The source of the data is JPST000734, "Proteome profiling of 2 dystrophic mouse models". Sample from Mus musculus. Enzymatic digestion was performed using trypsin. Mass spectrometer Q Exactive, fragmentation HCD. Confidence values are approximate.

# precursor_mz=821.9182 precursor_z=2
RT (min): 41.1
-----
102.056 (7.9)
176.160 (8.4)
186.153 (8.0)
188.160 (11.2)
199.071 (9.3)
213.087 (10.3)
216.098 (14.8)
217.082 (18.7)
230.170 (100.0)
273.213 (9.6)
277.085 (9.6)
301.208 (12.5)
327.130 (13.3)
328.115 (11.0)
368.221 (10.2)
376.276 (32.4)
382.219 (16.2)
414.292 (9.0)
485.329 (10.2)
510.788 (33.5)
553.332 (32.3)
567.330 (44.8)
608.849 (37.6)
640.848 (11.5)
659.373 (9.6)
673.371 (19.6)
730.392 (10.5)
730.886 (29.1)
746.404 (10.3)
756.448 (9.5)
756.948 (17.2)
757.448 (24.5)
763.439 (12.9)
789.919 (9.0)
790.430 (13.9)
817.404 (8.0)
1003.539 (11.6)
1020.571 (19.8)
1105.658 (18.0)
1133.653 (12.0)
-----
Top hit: [TMT6plex]-TRFEVTGLM[Oxidation]ENT
Reliability: 50%
Assigned peaks: {"y1-H2O": 102.056, "y2-H2O": 216.098, "y2-NH3": 217.082, "intact tag": 230.170, "b7(2+)": 510.788, "b8(2+)": 567.330, "b9(2+)": 640.848, "b4-NH3": 746.404, "b4": 763.439, "prec-CH4SO(2+)": 789.919, "b7-NH3": 1003.539, "b7": 1020.571, "a8": 1105.658, "b8": 1133.653}